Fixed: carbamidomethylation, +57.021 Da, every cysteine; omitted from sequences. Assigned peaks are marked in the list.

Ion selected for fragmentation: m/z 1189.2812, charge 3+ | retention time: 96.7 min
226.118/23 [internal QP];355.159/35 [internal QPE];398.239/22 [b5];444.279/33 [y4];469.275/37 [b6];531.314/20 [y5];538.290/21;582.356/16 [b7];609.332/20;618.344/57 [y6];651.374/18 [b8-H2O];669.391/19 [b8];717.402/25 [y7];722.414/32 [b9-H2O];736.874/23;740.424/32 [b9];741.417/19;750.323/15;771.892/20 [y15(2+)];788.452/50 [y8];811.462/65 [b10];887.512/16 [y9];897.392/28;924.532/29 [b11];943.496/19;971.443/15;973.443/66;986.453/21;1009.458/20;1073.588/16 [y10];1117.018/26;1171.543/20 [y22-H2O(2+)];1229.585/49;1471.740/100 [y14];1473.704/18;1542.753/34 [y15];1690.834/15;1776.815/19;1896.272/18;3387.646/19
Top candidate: AAALAALSAALGQPQPEQTSFAPDADWVAVSSPSIK, probable, 90%
Modifications: none | Formula: C159H249N41O52 | Monoisotopic mass: 3564.8100 Da | Matched intensity: 62% | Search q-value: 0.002 | Order taken from the database: A1-A5, G12-F21, P23-D26, P33-K36

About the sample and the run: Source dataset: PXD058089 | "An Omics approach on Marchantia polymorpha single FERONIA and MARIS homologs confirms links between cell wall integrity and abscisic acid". The analysed material came from Marchantia polymorpha. Conditions of this sample: run type: fraction series; material: thallus with rhizoids; pooled conditions: Tak-1, Tak-2, Mpfer-1, Mpmri-1; extract: strong cation exchange fractionation; fraction: SCX fraction 5. The enzyme used for digestion was trypsin. The instrument in this experiment was Q Exactive Plus; ions were fragmented by HCD.